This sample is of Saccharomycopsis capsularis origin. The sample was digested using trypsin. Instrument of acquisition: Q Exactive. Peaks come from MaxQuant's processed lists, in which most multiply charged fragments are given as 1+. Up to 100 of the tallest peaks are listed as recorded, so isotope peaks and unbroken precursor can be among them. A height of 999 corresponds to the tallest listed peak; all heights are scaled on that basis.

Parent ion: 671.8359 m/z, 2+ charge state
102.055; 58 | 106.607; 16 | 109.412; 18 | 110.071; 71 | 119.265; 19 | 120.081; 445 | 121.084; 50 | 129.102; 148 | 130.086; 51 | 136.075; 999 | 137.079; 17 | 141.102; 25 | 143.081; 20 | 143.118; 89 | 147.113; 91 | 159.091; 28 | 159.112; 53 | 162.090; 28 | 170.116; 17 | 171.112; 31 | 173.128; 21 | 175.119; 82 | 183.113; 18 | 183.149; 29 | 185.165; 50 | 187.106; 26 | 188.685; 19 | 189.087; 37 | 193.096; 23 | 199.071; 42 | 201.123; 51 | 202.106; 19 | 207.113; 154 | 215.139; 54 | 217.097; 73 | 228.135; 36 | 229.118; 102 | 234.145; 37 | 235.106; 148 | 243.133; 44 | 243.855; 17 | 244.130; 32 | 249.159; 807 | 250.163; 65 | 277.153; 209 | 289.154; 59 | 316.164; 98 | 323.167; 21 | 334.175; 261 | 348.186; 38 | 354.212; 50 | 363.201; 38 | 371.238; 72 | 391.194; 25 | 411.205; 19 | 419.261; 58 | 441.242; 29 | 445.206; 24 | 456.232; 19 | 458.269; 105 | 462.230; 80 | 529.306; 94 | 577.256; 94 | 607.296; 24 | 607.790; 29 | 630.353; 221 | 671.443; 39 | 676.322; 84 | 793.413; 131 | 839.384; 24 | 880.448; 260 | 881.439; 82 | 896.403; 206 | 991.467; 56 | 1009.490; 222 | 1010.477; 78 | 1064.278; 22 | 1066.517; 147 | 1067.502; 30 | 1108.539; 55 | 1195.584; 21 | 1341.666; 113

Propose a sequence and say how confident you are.
YIGLGYVDNNSK [99%]

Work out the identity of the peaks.
  147.113 y1
  234.145 y2
  348.186 y3
  462.230 y4
  577.256 y5
  676.322 y6
  839.384 y7
  896.403 y8
  1009.490 y9
  1066.517 y10
  277.153 b2
  334.175 b3
  881.439 b8
  129.102 y1-H2O
  130.086 y1-NH3
  445.206 y4-NH3
  991.467 y9-H2O
  316.164 b3-H2O
  249.159 a2
  143.118 int. IG-CO
  171.112 int. IG
  228.135 int. GLG
  391.194 int. GLGY
  136.075 immonium Y
  137.079 immonium Y 13C
  250.163 a2 13C

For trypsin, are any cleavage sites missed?
Missed cleavages: none.